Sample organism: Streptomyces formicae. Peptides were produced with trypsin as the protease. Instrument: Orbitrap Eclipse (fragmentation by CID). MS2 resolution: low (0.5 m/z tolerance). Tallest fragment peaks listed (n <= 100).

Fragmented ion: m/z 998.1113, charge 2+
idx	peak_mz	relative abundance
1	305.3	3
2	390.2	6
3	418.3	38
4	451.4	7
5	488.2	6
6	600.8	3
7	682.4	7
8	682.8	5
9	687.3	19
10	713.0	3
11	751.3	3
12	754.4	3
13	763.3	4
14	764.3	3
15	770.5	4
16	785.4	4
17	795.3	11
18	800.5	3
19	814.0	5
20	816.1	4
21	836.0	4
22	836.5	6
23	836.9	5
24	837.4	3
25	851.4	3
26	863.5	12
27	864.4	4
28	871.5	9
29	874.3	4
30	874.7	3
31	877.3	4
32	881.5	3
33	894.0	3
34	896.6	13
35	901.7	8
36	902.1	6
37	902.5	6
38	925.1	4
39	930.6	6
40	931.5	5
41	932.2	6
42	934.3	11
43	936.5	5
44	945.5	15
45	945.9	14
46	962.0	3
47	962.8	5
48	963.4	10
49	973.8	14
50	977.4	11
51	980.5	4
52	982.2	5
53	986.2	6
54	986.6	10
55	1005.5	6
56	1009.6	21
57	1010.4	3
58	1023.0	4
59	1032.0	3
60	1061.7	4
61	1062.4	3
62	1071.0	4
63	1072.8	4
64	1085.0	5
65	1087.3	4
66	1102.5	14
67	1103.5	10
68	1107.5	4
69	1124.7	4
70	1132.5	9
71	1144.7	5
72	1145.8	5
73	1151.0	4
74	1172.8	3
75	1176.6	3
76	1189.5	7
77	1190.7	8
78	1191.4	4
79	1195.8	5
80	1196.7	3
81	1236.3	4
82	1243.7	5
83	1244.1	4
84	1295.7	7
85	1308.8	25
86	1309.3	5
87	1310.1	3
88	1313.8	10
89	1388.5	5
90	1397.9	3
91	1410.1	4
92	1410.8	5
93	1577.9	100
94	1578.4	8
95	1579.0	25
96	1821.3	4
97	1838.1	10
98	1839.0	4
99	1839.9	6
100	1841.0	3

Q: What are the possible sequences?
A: [+304.2071]-LPGDLADITLPALLLR
Match confidence: confident
Runners-up: none found

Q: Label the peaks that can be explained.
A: y6 at 682.4; y7 at 795.3; y8 at 896.6; y9 at 1009.6; y10 at 1124.7; y11 at 1195.8; y12 at 1308.8; y15 at 1577.9; b1 at 418.3; b4 at 687.3; b5 at 800.5; b6 at 871.5; b7 at 986.6; b10 at 1313.8; b11 at 1410.8; b10-18 at 1295.7; a1 at 390.2; y11 M+1 at 1196.7

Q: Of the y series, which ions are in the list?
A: y6, y7, y8, y9, y10, y11, y12 and y15.

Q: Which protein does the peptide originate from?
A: Long-chain-fatty-acid--CoA ligase (KY5_7101, A0A291QK75), residues 7 to 22.

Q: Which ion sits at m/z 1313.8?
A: That peak, m/z 1313.8, is b10: the first 10 residues (LPGDLADITL), charge 1+.

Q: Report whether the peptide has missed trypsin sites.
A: None present.